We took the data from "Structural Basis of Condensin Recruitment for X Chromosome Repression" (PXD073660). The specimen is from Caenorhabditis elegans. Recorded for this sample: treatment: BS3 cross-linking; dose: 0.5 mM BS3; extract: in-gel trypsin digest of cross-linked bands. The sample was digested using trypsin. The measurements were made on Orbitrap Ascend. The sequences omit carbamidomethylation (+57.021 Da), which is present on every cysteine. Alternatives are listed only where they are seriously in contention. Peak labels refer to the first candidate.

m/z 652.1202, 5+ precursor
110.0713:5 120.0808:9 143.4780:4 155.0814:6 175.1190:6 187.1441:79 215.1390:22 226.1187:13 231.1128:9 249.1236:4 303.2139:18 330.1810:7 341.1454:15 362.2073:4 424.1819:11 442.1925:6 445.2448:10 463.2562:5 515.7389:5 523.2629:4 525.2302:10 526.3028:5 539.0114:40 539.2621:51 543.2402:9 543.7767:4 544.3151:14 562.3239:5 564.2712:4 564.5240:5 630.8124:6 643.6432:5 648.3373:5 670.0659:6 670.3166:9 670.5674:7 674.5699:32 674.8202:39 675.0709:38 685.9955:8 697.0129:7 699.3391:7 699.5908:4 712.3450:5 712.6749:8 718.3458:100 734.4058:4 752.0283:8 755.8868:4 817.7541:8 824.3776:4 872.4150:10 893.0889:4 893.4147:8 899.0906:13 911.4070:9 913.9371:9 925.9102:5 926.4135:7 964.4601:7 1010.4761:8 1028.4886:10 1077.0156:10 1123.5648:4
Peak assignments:
m/z 175.1190: y1 +R
m/z 303.2139: y2 +K
m/z 824.3776: y6
m/z 911.4070: y7 +S
m/z 1010.4761: y8 +V
m/z 1123.5648: y9 +L
m/z 630.8124: y10^2 +H
m/z 699.3391: y11^2 +H
m/z 755.8868: y12^2 +L
m/z 913.9371: y15^2 +SND
m/z 964.4601: y16^2 +T
m/z 1028.4886: y18^2 +GA
m/z 685.9955: y18^3
m/z 1077.0156: y19^2 +P
m/z 718.3458: y19^3
m/z 752.0283: y20^3 +T
m/z 899.0906: y24^3
m/z 215.1390: b2 +TI
m/z 362.2073: b3 +F
m/z 463.2562: b4 +T
m/z 562.3239: b5 +V
m/z 445.2448: b4-H2O
m/z 544.3151: b5-H2O
m/z 187.1441: a2
m/z 155.0814: int PG
m/z 226.1187: int PQ
m/z 231.1128: int FT-H2O
m/z 249.1236: int FT
m/z 341.1454: int PQD
m/z 442.1925: int PQDT
m/z 543.2402: int PQDTT
m/z 110.0713: H immonium
m/z 120.0808: F immonium
Potential peptides:
#1 TIFTVPQDTTPGATSNDLHHLVSVM(ox)CDKR, 0.99
Mods: oxidation on M25
Formula: C138H222N40O47S2
Theoretical neutral mass: 3255.5652 Da
Mass error: -0.2 ppm
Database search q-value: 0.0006
Source protein: Condensin complex subunit 1 (dpy-28, Q9U2M1)
Location: 1085-1113
Protein's organism: Caenorhabditis elegans
Observed mass: 3255.565 Da
Residues whose order the peaks leave open: T1-I2, P6-T9, G12-A13, S15-D17, V24-D27